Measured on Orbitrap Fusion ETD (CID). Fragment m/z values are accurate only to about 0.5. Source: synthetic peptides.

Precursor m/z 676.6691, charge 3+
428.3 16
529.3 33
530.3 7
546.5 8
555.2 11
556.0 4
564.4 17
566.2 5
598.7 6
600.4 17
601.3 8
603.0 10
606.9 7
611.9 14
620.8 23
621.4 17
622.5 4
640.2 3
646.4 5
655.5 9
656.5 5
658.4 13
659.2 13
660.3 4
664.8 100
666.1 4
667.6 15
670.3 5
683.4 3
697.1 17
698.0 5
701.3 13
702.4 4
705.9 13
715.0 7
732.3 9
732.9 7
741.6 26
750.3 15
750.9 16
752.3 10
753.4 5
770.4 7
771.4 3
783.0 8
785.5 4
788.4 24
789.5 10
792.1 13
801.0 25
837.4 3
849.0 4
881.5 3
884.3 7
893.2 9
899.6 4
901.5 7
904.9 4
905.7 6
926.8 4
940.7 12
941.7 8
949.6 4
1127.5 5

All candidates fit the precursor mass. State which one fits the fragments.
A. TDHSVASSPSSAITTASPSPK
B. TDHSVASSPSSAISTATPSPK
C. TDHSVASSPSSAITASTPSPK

Option B. Matched b and y fragment ions: 16 for A, 20 for B and 18 for C.

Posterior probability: 0.99
Marked peaks: y4 at 428.3 | y5 at 529.3 | b12-H2O^2+ at 555.2 | b12^2+ at 564.4 | y6 at 600.4 | y6 isotope at 601.3 | b13-H2O^2+ at 611.9 | b13^2+ at 620.8 | b14-H2O^2+ at 655.5 | y7-H2O at 683.4 | y7 at 701.3 | y7 isotope at 702.4 | b15-H2O^2+ at 705.9 | b15^2+ at 715.0 | b16-H2O^2+ at 741.6 | b16^2+ at 750.3 | y8-H2O at 770.4 | y8 at 788.4 | y8 isotope at 789.5 | b17-H2O^2+ at 792.1 | b17^2+ at 801.0 | b19^2+ at 893.2 | y9 at 901.5 | b12 at 1127.5